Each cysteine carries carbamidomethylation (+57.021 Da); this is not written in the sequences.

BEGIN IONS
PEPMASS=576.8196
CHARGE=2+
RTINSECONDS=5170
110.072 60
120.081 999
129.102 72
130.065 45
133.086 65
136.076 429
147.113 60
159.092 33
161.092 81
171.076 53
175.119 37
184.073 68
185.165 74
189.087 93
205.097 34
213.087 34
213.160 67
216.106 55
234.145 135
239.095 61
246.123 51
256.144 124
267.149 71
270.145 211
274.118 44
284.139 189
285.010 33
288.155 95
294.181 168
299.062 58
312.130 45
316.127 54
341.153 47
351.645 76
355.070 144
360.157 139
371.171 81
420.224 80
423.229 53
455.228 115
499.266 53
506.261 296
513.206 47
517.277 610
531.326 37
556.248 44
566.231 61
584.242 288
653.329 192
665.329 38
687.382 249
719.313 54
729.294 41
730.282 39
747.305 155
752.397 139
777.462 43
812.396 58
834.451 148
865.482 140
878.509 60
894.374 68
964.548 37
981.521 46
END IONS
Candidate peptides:
* TSVLVFPDFK, probability 99%
Modifications: none | Calculated mass: 1151.6227 Da | Precursor mass error: +1.7 ppm | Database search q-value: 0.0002 | Source protein: Thioredoxin-like fold (A0A0F7SG03) | Organism: Phaffia rhodozyma | Order not shown by the fragments: T1-S2, P7-D8
Labelled peaks: immonium F 120.081; y1-H2O 129.102; y1 147.113; a2 161.092; b2-H2O 171.076; b2 189.087; b3-H2O 270.145; b3 288.155; y2 294.181; int. FPD 360.157; y4 506.261; y5 653.329; y6 752.397; y7 865.482; y8 964.548

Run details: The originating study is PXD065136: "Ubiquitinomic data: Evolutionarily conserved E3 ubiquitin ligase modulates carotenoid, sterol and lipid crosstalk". Sample organism: Phaffia rhodozyma. Sample conditions: strain: CBS 6938; genotype: wild type; material: cells; time: 12 h culture; extract: K-ε-GG ubiquitin remnant peptide enrichment. Protein digestion was performed with trypsin. Which instrument and fragmentation? Q Exactive HF-X and HCD.